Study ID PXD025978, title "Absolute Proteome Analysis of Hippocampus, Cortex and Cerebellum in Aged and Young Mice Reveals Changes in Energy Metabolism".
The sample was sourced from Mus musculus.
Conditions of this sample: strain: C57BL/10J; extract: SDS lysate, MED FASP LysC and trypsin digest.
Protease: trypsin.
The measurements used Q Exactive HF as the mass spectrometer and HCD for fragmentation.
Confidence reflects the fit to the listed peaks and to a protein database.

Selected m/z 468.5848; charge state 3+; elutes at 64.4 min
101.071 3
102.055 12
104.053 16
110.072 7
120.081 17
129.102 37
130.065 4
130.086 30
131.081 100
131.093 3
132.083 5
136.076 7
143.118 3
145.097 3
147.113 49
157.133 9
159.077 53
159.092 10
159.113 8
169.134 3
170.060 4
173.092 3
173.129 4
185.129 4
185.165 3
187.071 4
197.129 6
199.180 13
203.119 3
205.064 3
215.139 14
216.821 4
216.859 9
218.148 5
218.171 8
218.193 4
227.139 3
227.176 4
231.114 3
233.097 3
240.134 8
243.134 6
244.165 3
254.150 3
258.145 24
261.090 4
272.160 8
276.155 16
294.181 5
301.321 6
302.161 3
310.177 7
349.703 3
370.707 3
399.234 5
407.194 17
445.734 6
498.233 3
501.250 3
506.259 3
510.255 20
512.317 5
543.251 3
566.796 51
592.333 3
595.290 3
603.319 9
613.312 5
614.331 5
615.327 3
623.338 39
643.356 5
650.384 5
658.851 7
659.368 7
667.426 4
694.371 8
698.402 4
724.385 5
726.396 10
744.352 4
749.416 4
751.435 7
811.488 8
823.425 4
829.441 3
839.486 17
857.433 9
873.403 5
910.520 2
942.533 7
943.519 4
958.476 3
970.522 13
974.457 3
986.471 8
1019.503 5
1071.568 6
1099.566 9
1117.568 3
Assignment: SALLERMPVMEK
How sure: almost certain
PTMs: none
Formula: C60H106N16O18S2
Monoisotopic mass: 1402.7312 Da
Precursor error: +0.9 ppm
Matched intensity: 64%
Backbone bonds with an ion: 10 of 11
From protein: AP-1 complex subunit gamma-1 (Ap1g1, P22892)
Species: Mus musculus
Observed mass: 1402.733 Da
Order not fixed by the main ion series: R6-M7
Annotated peaks:
m/z 147.113: y1
m/z 276.155: y2
m/z 407.194: y3
m/z 506.259: y4
m/z 603.319: y5
m/z 302.161: y5++
m/z 445.734: y7++
m/z 1019.503: y8
m/z 510.255: y8++
m/z 566.796: y9++
m/z 623.338: y10++
m/z 658.851: y11++
m/z 159.077: b2
m/z 272.160: b3
m/z 129.102: y1-H2O
m/z 130.086: y1-NH3
m/z 258.145: y2-H2O
m/z 501.250: y8-H2O++
m/z 614.331: y10-H2O++
m/z 254.150: b3-H2O
m/z 131.081: a2
m/z 244.165: a3
m/z 157.133: internal AL-CO
m/z 169.134: internal PV-CO
m/z 185.129: internal AL
m/z 197.129: internal PV
m/z 199.180: internal LL-CO
m/z 203.119: internal VM-CO
m/z 215.139: internal LE-CO
m/z 227.176: internal LL
m/z 231.114: internal VM
m/z 233.097: internal ME-CO
m/z 243.134: internal LE
m/z 261.090: internal ME
m/z 399.234: internal LER
m/z 512.317: internal LLER
m/z 102.055: immonium E
m/z 104.053: immonium M
m/z 132.083: a2 isotope